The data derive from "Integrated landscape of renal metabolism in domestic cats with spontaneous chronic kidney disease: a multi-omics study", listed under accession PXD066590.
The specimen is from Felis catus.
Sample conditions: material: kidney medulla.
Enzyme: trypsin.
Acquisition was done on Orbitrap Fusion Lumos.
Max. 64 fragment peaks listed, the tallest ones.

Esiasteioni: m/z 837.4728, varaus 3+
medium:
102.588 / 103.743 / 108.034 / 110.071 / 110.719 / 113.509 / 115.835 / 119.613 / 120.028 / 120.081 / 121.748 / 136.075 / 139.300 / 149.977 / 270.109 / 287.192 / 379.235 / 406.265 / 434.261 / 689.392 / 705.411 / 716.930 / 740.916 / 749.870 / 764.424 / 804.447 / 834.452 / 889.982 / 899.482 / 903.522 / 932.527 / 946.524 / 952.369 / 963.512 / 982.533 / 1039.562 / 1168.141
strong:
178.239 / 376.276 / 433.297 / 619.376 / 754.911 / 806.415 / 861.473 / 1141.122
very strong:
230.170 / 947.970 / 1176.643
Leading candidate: [+229.1629]-GFLSAEEK[+229.1629]GMVNGLWGK[+229.1629]
Conf.: near certain
Other candidates: none found
Share of listed intensity explained: 47% | Bond coverage: 14 of 16 | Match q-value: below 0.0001 | Protein match: Globin A1 (GLNA1, M3WVZ4) | Species: Felis catus
Peak annotations: tag ion 230.17, y1 376.28, b10++ 754.91, y3 619.38, b12++ 861.47, y2 433.30, b14++ 946.52, b6 834.45, b13++ 889.98, b11++ 804.45, b2 434.26, b9++ 689.39, y6 903.52, b5 705.41, b15++ 1039.56, y14++ 982.53, imm F 120.08, a2 406.27, b1 287.19, b7 963.51